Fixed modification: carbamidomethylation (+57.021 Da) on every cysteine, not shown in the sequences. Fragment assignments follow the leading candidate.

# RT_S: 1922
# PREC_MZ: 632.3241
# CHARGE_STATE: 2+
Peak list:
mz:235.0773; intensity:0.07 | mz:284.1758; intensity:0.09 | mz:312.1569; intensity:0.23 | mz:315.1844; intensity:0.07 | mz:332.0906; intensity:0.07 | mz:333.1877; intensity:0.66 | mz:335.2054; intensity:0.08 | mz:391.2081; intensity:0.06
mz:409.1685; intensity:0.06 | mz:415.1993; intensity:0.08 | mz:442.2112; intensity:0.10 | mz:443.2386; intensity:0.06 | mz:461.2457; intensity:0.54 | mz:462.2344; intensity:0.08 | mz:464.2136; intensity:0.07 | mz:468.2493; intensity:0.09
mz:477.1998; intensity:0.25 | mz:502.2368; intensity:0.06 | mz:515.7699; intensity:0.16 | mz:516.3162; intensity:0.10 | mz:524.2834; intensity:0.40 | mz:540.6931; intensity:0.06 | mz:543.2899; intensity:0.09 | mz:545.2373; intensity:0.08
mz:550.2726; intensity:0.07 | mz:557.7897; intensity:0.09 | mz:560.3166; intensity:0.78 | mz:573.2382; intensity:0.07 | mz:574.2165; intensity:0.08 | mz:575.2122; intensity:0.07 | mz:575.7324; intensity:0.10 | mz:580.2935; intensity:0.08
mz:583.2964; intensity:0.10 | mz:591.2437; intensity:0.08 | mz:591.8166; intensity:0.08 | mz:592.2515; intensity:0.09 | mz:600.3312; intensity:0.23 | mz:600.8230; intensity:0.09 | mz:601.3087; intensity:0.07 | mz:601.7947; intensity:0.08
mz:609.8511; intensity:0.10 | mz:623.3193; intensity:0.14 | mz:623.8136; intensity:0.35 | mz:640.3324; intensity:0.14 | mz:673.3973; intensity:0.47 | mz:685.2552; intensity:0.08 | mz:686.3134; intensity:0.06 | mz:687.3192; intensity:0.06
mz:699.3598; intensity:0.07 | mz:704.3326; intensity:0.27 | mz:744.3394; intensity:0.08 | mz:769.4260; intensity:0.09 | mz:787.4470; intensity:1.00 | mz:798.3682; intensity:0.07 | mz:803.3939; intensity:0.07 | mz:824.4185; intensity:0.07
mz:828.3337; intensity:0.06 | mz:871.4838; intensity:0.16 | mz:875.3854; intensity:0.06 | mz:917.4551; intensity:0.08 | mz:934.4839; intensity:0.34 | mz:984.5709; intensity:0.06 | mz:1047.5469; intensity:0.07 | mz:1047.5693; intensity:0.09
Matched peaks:
333.1877  y3 +GTR
461.2457  y4 +Q
560.3166  y5 +V
673.3973  y6 +L
787.4470  y7 +N
934.4839  y8 +M[+15.9949]
1047.5693  y9 +L
524.2834  y9^2+
477.1998  b4
591.2437  b5 +N
704.3326  b6 +L
803.3939  b7 +V
443.2386  y4-H2O
543.2899  y5-NH3
769.4260  y7-H2O
917.4551  y8-NH3
515.7699  y9-NH3^2+
312.1569  b3-H2O
573.2382  b5-H2O
574.2165  b5-NH3
640.3324  b6-CH4SO
686.3134  b6-H2O
623.3193  precursor-H2O^2+
623.8136  precursor-NH3^2+
Suggested sequence: DTLM[+15.9949]NLVQGTR
Estimated confidence: 99%
Other candidates: none found
Modified residues: oxidation on M4
Chemical formula: C51H90N16O19S
Calculated monoisotopic mass: 1262.6289 Da
Error: +3.8 ppm
Share of listed intensity explained: 66%
Cleavages seen: 7 of 10
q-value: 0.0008
Protein: Annexin A10 (ANXA10, Q9UJ72)
Location: 153-163
Order not fixed by the main ion series: D1-T2, G9-R11

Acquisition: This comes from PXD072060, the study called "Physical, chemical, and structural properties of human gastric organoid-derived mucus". Organisms in this study: Homo sapiens and Sus scrofa domesticus. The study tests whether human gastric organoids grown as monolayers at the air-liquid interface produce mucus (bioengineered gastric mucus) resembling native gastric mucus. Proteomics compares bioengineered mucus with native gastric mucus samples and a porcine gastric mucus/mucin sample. The protease here was trypsin. The mass spectrometer used for acquisition was Bruker Daltonics timsTOF series.